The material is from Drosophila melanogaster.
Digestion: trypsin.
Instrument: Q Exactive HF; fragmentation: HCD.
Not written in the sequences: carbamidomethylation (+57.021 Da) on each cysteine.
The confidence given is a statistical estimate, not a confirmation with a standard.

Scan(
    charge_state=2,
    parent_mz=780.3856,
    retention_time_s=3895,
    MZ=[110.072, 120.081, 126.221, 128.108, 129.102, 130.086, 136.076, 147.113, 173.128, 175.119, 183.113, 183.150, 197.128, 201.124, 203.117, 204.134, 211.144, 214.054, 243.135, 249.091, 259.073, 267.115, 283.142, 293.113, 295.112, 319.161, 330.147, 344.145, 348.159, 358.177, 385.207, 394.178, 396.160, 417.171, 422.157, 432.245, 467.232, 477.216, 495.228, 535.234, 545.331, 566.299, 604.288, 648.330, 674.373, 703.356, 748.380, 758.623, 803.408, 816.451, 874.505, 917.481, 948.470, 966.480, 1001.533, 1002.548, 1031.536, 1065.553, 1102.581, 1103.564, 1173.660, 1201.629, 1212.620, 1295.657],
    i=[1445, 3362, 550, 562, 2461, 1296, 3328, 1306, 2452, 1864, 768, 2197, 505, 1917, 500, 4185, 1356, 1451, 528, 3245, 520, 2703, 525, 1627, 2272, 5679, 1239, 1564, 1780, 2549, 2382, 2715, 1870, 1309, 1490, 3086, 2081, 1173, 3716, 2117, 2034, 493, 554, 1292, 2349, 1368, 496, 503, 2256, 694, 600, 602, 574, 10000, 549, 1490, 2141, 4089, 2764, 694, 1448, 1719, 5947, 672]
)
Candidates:
1. VTM(ox)FVYEELIDGK	99%
Molecular formula: C71H110N14O23S | Calculated monoisotopic mass: 1558.7589 Da | Precursor error: -1.4 ppm | Intensity explained: 68% | Cleavages seen: 11 of 12 | Source protein: Glycerol-3-phosphate dehydrogenase [NAD(+)], cytoplasmic (Gpdh1, P13706) | Location: 37-49 | Taxon: Drosophila melanogaster | Measured neutral mass: 1558.757 Da
Identified fragments: 120.081 imm F, 129.102 y(1)-18, 130.086 y(1)-17, 136.076 imm Y, 147.113 y(1), 173.128 a(2), 183.113 b(2)-18, 201.124 b(2), 204.134 y(2), 243.135 int(EL), 249.091 int(TM(ox)), 267.115 int(M(ox)F-28), 293.113 int(YE), 295.112 int(M(ox)F), 319.161 y(3), 330.147 b(3)-18, 348.159 b(3), 394.178 int(M(ox)FV), 396.160 int(TM(ox)F), 422.157 int(YEE), 432.245 y(4), 467.232 a(4), 477.216 b(4)-18, 495.228 b(4), 545.331 y(5), 674.373 y(6), 803.408 y(7), 948.470 y(8)-18, 966.480 y(8), 1065.553 y(9), 1212.620 y(10), 1295.657 y(11)-64